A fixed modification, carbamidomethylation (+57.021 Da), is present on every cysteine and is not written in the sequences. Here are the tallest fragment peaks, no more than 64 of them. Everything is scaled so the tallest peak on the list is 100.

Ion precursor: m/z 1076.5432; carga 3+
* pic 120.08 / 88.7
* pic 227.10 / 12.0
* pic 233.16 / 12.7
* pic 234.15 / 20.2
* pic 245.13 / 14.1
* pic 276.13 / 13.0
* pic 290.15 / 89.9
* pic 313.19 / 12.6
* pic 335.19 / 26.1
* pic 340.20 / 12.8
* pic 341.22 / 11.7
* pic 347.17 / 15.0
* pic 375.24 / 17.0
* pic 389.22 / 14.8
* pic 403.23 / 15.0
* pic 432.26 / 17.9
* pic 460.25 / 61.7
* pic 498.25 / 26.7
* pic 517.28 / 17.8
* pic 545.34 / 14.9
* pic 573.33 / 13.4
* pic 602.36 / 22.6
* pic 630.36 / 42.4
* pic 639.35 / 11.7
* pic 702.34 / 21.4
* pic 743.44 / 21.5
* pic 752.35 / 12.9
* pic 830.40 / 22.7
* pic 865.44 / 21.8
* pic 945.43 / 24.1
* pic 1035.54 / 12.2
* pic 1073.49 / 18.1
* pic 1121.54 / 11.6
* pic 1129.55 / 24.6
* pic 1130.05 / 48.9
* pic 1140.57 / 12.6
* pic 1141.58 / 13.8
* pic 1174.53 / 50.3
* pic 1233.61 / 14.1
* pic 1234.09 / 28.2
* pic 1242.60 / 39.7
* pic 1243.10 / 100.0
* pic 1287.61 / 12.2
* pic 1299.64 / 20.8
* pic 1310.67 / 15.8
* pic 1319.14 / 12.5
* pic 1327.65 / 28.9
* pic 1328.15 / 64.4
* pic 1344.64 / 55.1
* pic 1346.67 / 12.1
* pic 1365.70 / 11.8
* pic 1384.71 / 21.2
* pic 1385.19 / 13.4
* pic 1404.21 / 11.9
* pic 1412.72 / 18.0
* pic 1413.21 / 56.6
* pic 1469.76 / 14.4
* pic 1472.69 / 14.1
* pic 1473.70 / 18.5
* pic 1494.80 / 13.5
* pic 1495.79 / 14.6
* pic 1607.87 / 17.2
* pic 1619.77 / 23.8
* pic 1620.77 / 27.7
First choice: AAFIGIGLPEPNKDAIFQ(deam)GLTQDQGFYTSK
Estimated probability: 85%
Also possible: AAFIGIGLPEPN(deam)KDAIFQGLTQDQGFYTSK (15%)
Localization is not certain.
PTMs: deamidation on Q18
Chemical formula: C148H223N35O46
Calculated monoisotopic mass: 3226.6186 Da
Error: -3.4 ppm
Matched intensity: 77%
Organism: Homo sapiens
Residues the ladder does not order: A1-F3, P9-E10, P11-A15, G25-F26, S29-K30
Interpreted peaks (first sequence): 120.08 Imm-F, 227.10 int PE, 234.15 y2, 290.15 b3, 335.19 y3, 340.20 int PNK, 341.22 int IGIG, 375.24 a4, 389.22 int AFIG, 403.23 b4, 432.26 a5, 460.25 b5, 498.25 y4, 545.34 a6, 573.33 b6, 602.36 a7, 630.36 b7, 639.35 int PNKDAI, 702.34 y6, 743.44 b8, 830.40 y7, 945.43 y8, 1073.49 y9, 1121.54 y20-NH3 2+, 1130.05 y20 2+, 1174.53 y10, 1234.09 y22-H2O 2+, 1243.10 y22 2+, 1287.61 y11, 1299.64 y23 2+, 1319.14 y24-H2O 2+, 1328.15 y24 2+, 1344.64 y12, 1365.70 b26 2+, 1384.71 y25 2+, 1404.21 y26-H2O 2+, 1413.21 y26 2+, 1469.76 y27 2+, 1473.70 y13, 1494.80 b15, 1495.79 b15 M+1, 1607.87 b16, 1620.77 y14

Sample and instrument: Organism: Homo sapiens. Proteins were proteolysed with trypsin. The technique used to fragment the peptides was HCD.